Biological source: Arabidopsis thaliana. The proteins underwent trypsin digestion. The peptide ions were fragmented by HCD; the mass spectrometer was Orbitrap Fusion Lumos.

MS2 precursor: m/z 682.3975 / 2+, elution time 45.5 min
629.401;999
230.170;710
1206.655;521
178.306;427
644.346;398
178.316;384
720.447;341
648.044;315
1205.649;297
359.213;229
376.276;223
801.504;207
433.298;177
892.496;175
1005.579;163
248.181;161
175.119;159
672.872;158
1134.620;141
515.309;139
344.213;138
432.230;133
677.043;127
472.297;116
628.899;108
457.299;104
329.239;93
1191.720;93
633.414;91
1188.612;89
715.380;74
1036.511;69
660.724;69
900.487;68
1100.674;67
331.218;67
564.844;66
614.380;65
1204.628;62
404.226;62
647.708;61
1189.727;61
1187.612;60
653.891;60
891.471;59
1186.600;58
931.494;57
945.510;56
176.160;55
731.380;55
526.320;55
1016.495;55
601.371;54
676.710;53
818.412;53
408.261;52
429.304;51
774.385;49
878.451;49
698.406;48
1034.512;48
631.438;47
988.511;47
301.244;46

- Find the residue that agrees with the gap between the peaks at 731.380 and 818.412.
  Gap of 87.032 observed, consistent with residue mass 87.032 for serine (S).

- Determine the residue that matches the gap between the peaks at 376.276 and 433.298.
  The distance between the peaks is 57.022, which fits the residue mass of glycine (G), 57.021.

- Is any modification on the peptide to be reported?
  Yes. Modification entry: a TMT 6/10/11-plex tag on the N-terminus and a TMT 6/10/11-plex tag on K9.

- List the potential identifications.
  * [TMT6plex]-ELGDSSLGK[TMT6plex], 99%

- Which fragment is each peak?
  376.28 y1 +K[TMT6plex]; 433.30 y2 +G; 633.41 y4 +SL; 720.45 y5 +S; 892.50 y7 +GD; 1005.58 y8 +L; 359.21 b1 +[TMT6plex]-E; 472.30 b2 +L; 644.35 b4 +GD; 731.38 b5 +S; 818.41 b6 +S; 931.49 b7 +L; 988.51 b8 +G; 331.22 a1; 230.17 tag ion

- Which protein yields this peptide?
  Sister chromatid cohesion protein PDS5 homolog E (PDS5E, Q9S9P0), residues 374 to 382; number of other genes with the same peptide: 3.

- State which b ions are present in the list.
  b1, b2, b4, b5, b6, b7 and b8.

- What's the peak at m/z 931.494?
  That's b7 at m/z 931.494, in other words the first 7 residues (ELGDSSL), charge 1+.

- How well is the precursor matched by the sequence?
  The theoretical m/z is 682.3953, which gives an error of +3.2 ppm.